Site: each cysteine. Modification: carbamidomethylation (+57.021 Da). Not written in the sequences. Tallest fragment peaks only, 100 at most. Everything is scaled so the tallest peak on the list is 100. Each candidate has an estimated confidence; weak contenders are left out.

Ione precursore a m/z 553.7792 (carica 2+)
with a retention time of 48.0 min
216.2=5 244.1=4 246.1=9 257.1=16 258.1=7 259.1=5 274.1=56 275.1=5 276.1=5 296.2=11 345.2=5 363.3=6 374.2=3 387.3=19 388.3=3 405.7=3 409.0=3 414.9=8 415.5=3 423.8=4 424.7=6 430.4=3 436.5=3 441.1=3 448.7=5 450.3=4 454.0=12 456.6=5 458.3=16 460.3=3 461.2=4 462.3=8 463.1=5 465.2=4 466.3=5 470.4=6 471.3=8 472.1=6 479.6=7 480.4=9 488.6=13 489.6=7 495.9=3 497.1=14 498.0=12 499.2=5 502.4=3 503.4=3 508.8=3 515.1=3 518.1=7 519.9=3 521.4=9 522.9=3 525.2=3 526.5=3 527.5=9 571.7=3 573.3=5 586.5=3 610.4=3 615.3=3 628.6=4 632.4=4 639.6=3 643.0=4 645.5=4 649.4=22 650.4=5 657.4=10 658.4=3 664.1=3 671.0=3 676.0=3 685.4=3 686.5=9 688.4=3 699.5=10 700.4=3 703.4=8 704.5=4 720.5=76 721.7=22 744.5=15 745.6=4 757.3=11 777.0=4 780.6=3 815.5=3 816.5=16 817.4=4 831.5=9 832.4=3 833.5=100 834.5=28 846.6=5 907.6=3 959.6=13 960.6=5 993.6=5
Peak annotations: 363.3 = y3, 450.3 = y4, 521.4 = y5, 649.4 = y6, 720.5 = y7, 833.5 = y8, 993.6 = y9, 274.1 = b2, 387.3 = b3, 458.3 = b4, 657.4 = b6, 744.5 = b7, 831.5 = b8, 959.6 = b9, 480.4 = b9 2+, 345.2 = y3-H2O, 703.4 = y7-NH3, 815.5 = y8-H2O, 816.5 = y8-NH3, 246.1 = a2, 430.4 = a4, 388.3 = b3 iso1, 650.4 = y6 iso1, 658.4 = b6 iso1, 704.5 = y7-NH3 iso1, 745.6 = b7 iso1, 817.4 = y8-NH3 iso1, 832.4 = b8 iso1, 834.5 = y8 iso1, 960.6 = b9 iso1
Peptide matches:
- LCIAKASSQE (prob. 99%)
Modified residues: only the fixed ones | Calculated mass: 1105.5438 Da | Intensity explained: 55% | Backbone bonds with an ion: 9 of 9 | Taxon: Schizosaccharomyces pombe | Measured neutral mass: 1105.544 Da

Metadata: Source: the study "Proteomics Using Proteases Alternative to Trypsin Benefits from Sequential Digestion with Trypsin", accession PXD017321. Organism: Schizosaccharomyces pombe OY26. Cells lysed in RIPA with protease inhibitors, short in-gel run on 4-12% Bis-Tris gel, reduction/alkylation, in-gel digestion (AspN or GluC, 16 h), C18 StageTip desalting; nanoLC C18 110 min gradient, Orbitrap Elite, top-20 CID in ion trap. Digestion of the proteins employed Glu-C. Instrument: LTQ Orbitrap Elite, CID. Low-resolution MS/MS; allow 0.5 m/z on fragment masses.